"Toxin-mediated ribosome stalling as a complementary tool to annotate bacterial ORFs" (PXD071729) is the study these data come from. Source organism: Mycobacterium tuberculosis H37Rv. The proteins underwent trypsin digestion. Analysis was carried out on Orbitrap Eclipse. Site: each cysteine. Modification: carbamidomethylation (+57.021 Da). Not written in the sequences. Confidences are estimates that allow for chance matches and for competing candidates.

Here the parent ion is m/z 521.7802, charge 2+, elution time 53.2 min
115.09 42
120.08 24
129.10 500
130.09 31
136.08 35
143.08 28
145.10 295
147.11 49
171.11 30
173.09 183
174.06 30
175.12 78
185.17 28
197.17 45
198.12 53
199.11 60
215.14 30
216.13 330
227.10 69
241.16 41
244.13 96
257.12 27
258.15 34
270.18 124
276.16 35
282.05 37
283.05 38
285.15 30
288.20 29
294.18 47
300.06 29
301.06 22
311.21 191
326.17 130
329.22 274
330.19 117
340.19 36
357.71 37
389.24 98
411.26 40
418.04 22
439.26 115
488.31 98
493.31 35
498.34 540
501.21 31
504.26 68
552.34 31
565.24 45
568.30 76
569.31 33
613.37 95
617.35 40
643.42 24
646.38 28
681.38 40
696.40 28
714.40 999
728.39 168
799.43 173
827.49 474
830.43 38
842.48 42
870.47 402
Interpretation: TAAADDPLIR [confident]
Mods: none
Elemental formula: C44H75N13O16
Calculated monoisotopic mass: 1041.5455 Da
Error: +0.4 ppm
Matched intensity: 37%
Cleavages seen: 7 of 9
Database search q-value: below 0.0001
Protein's organism: Mycobacterium tuberculosis
Order taken from the database: T1-A2, P7-L8
Peak assignments:
- y4+, 498.34
- y8+, 870.47
- a3+, 216.13
- a2+, 145.10
- b2+, 173.09
- y7+, 799.43
- y6+, 728.39
- internal-DPL, 326.17
- internal-DPLI, 439.26
- b3+, 244.13
- y5+, 613.37
- y1+, 175.12
- y2+, 288.20
Probable second peptide in the scan: SKLPEVLEK, 2+, precursor 521.81. Ions: y1+ 147.11, y2+ 276.16, b3+ 329.22, y3+ 389.24, y4+ 488.31, y5+ 617.35, y6+ 714.40, y7+ 827.49